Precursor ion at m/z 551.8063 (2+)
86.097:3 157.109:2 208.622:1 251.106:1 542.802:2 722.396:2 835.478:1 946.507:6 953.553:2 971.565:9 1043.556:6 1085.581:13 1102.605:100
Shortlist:
  RPLSREITM (0.90)
Modifications: none
Molecular formula: C46H83N15O14S
Calculated mass: 1101.5965 Da
Mass error: +1.4 ppm
Share of listed intensity explained: 79%
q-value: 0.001
Species: Homo sapiens
Neutral mass: 1101.598 Da
Stretches of unproven order: P2-I7
Peak assignments:
* 1102.605 = prec
* 946.507 = y8
* 86.097 = imm L/I
* 542.802 = prec-H2O++
* 953.553 = b8
* 722.396 = b6-NH3
* 835.478 = b7-NH3
* 251.106 = y2

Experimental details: The sample was taken from Homo sapiens. Conditions of this sample: material: ovarian tumor tissue; clinical group: high-grade serous ovarian carcinoma; extract: MHC class I immunoprecipitated peptides (W6/32). Digestion enzyme: none used. Run on Q Exactive HF.